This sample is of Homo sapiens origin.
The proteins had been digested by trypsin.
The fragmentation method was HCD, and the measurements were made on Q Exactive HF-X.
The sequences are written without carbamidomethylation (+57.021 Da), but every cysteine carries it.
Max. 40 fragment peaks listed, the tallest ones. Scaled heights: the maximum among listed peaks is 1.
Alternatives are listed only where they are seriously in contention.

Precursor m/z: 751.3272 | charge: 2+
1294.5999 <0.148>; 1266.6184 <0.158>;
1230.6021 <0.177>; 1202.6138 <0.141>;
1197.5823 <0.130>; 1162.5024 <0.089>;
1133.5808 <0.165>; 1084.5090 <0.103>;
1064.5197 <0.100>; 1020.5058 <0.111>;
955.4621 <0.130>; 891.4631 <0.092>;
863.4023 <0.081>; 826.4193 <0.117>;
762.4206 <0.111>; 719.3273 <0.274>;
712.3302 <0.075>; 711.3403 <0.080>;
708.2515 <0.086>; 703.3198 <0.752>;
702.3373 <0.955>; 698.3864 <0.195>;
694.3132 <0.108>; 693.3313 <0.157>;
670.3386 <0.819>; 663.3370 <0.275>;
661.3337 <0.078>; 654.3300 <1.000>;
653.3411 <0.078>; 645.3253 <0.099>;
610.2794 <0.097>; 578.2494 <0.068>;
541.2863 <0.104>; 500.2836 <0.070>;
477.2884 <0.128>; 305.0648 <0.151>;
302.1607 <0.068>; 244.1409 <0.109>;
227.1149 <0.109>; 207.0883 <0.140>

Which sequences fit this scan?
HS(+79.97)LEEGLDM(+15.99)VNR(+6.02) (0.99)

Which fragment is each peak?
541.2863 y(4)
826.4193 y(7)
955.4621 y(8)
1084.5090 y(9)
1197.5823 y(10)
305.0648 b(2)
477.2884 y(4)-CH4SO
762.4206 y(7)-CH4SO
891.4631 y(8)-CH4SO
1020.5058 y(9)-CH4SO
1266.6184 y(11)-H3PO4
207.0883 b(2)-H3PO4
702.3373 precursor-H3PO4++
719.3273 precursor-CH4SO++

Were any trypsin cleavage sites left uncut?
No site was missed.

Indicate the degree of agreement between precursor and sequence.
The deviation from the calculated m/z of 751.3260 is +1.5 ppm.

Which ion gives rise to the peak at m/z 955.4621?
For m/z 955.4621, the assignment is y(8): the last 8 residues (EGLDMVNR), charge 1+.